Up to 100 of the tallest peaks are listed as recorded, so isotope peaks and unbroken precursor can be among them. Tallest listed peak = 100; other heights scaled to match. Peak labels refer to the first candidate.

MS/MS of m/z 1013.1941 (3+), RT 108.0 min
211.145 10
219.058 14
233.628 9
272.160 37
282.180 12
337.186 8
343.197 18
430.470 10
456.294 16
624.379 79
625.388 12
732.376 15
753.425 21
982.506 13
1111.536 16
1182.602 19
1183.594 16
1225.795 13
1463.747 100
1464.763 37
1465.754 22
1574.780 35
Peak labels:
| m/z | ion |
|---|---|
| 456.29 | y4 |
| 624.38 | y6 +PA |
| 753.43 | y7 +E |
| 1111.54 | y10 +END |
| 1463.75 | y14 |
| 732.38 | y14++ |
| 272.16 | b3 +SAL |
| 343.20 | b4 +A |
| 211.15 | int LP |
| 282.18 | int LAP |
| 337.19 | int APAP |
| 625.39 | y6 M+1 |
| 1464.76 | y14 M+1 |
| 1465.75 | y14 M+2 |
Match: SALAPAPAPVEQEAELPLAAENDEPAPALR
Chance of being right: 90%
Precursor mass error: +6.6 ppm; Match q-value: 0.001; Protein's organism: Mus musculus; Precursor neutral mass: 3036.560 Da; Residues whose order the peaks leave open: S1-L3, P5-L16, P17-A20, E21-D23, P25-A26, P27-R30

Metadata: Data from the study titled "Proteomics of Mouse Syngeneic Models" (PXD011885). The sample was prepared from Mus musculus. The sample: strain: F9; tumor type: teratocarcinoma; extract: membrane-enriched fraction. enzyme=trypsin. Acquisition: HCD on Q Exactive.